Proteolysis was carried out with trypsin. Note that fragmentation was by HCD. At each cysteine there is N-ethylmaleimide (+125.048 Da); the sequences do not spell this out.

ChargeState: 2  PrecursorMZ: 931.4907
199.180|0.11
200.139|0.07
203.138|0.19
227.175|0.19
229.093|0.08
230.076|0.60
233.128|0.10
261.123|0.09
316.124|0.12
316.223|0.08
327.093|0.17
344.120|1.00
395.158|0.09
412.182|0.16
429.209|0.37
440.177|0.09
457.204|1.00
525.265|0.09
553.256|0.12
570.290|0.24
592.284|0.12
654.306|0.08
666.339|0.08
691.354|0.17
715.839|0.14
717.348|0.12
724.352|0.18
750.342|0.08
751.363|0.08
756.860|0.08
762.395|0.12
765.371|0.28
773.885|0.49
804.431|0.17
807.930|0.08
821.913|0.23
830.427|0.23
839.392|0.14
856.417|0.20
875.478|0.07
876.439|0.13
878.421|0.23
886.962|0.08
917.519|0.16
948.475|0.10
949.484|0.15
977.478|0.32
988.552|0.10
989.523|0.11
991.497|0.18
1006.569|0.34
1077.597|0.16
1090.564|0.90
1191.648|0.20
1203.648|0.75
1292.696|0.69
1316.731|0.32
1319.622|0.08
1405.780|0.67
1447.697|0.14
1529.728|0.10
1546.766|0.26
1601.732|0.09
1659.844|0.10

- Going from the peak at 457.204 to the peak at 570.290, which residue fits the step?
  A residue mass of 113.084, that of leucine or isoleucine (L/I), matches the observed gap of 113.086.

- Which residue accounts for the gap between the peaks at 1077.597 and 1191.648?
  A gap of 114.051 fits asparagine (N), residue mass 114.043.

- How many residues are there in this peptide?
  17 residues long.

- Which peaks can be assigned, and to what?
  203.138: y2 +LA
316.223: y3 +L
1006.569: y9
1077.597: y10 +A
1191.648: y11 +N
1292.696: y12 +T
1405.780: y13 +I
230.076: b2 +DN
344.120: b3 +N
457.204: b4 +I
570.290: b5 +I
856.417: b8 +TNA
1319.622: b12
1447.697: b13 +Q
724.352: b13^2
1546.766: b14 +V
773.885: b14^2
1659.844: b15 +L
830.427: b15^2
886.962: b16^2 +L
988.552: y9-18
327.093: b3-17
440.177: b4-17
654.306: b6-17
839.392: b8-17
715.839: b13-17^2
1529.728: b14-17
765.371: b14-17^2
821.913: b15-17^2
316.124: a3
429.209: a4
199.180: int II-28
227.175: int II
229.093: int NN
592.284: int PHTQQ
691.354: int PHTQQV

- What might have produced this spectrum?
  1. DNNIITNAPHTQQVLLA - 99%

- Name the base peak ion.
  m/z 457.204 corresponds to b4, i.e. the first 4 residues (DNNI), charge 1+.

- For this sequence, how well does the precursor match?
  Error -1.4 ppm vs. calculated m/z 931.4920.

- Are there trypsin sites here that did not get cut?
  No site was missed.